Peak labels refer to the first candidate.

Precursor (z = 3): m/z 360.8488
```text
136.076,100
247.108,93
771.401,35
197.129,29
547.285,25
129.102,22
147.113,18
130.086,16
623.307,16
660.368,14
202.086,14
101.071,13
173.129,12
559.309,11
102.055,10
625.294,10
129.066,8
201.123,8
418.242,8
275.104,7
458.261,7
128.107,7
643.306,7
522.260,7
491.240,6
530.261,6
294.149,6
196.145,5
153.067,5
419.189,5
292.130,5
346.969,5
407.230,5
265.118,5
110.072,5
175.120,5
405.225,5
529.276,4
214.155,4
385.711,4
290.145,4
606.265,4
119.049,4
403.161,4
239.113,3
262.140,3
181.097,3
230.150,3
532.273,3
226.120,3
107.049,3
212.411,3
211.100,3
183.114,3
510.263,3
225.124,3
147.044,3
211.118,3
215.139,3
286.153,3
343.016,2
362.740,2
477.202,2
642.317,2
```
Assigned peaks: y1 +K at 147.113, y2 +D at 262.140, y3 +R at 418.242, y4 +E at 547.285, y5 +I at 660.368, y1-H2O at 129.102, y1-NH3 at 130.086, y4-H2O at 529.276, y4-NH3 at 530.261, y6-NH3 at 771.401, y6-H2O²⁺ at 385.711, b2-H2O at 275.104, b3-H2O at 403.161, a1 at 102.055, a2 at 265.118, immonium Q at 101.071, immonium Y at 136.076
Hits:
  EYQIERDK, 99%
Mods: none
Molecular formula: C46H73N13O17
Monoisotopic mass: 1079.5247 Da
Matched intensity: 45%
Bonds covered: 5 of 7
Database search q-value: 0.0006

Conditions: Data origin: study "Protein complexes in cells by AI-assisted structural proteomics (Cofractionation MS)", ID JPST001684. Sample source (organism): Bacillus subtilis subsp. subtilis str. 168. Sample conditions: strain: 168. The enzyme used for digestion was trypsin. These spectra were measured on Q Exactive.